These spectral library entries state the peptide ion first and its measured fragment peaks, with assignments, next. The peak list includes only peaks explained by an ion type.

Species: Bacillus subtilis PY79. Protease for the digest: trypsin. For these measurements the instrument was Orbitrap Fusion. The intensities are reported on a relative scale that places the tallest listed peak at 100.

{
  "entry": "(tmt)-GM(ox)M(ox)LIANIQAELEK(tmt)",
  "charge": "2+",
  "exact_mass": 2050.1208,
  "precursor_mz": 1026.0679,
  "peak_list": [[230.171, 100, "cleaved tag"], [259.198, 5, "a1"], [287.193, 14, "b1"], [370.230, 16, "b2-CH4SO"], [376.277, 58, "y1"], [434.228, 6, "b2"], [487.310, 6, "y2-H2O"], [505.320, 29, "y2"], [517.266, 13, "b3-CH4SO"], [618.404, 30, "y3"], [630.350, 17, "b4-CH4SO"], [743.435, 13, "b5-CH4SO"], [747.447, 17, "y4"], [814.472, 8, "b6-CH4SO"], [818.483, 33, "y5"], [928.517, 26, "b7-CH4SO"], [946.543, 22, "y6"], [994.069, 9, "parent-CH4SO++"], [1041.599, 6, "b8-CH4SO"], [1059.628, 15, "y7"], [1173.670, 16, "y8"], [1244.708, 28, "y9"], [1357.787, 6, "y10"]]
}
Posterior probability: 0.99

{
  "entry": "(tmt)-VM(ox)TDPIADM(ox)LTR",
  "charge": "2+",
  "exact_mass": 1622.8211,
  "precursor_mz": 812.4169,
  "peak_list": [[158.093, 3, "y1-NH3"], [175.119, 13, "y1"], [230.171, 58, "cleaved tag"], [259.141, 9, "y2-NH3"], [301.245, 57, "a1"], [329.240, 21, "b1"], [389.252, 4, "y3"], [412.277, 7, "b2-CH4SO"], [472.289, 42, "y4-CH4SO"], [513.325, 4, "b3-CH4SO"], [536.287, 4, "y4"], [587.316, 10, "y5-CH4SO"], [628.352, 64, "b4-CH4SO"], [692.351, 17, "b4"], [725.406, 6, "b5-CH4SO"], [780.420, 9, "parent-CH4SO++"], [838.490, 7, "b6-CH4SO"], [868.491, 100, "y8-CH4SO"], [902.488, 3, "b6"], [909.526, 4, "b7-CH4SO"], [932.489, 9, "y8"], [983.518, 11, "y9-CH4SO"], [1024.553, 18, "b8-CH4SO"], [1047.520, 5, "y9"], [1084.563, 5, "y10-CH4SO"], [1088.552, 5, "b8"]]
}
Posterior probability: 0.99